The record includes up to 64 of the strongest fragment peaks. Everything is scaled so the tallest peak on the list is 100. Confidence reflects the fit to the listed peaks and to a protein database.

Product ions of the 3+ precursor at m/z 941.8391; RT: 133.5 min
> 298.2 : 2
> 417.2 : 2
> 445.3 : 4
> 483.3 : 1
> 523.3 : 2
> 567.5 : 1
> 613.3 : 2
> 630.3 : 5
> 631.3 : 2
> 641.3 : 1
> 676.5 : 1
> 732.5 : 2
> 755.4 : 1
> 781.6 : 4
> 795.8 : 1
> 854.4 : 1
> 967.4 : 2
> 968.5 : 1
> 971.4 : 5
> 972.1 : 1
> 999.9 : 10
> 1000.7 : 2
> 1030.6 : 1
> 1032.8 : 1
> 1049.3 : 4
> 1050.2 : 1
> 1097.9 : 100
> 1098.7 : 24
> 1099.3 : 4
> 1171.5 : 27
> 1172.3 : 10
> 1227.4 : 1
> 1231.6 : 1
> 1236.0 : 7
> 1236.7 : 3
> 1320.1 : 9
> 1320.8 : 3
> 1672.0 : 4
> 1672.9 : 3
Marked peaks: b5 (483.3); b6 (630.3); b6 isotope (631.3); y21+++ (732.5); y18++ (971.4); y19++ (999.9); y20++ (1049.3); y21++ (1097.9); y22++ (1171.5); y23++ (1236.0); y25++ (1320.1); y15 (1672.0); y15 isotope (1672.9)
Candidate sequences:
1. GQPAEFPVGGVIPGWTEALQLMK(+57.02)VGGK [doubtful]
2. GQPAEFPVGGVIPGWTEALQLMKVGGK(+57.02) [doubtful]
Localization is not certain.

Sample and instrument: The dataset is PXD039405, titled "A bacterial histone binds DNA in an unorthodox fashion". Experimental condition: organism: Bdellovibrio bacteriovorus; material: cells; extract: sucrose gradient top fraction (soluble cytosolic proteins); method: LTQ Orbitrap Velos, CID, 120 min stepped gradient. For digestion, trypsin was used. Fragmented using CID. The fragment scans are low resolution (about ±0.5 m/z).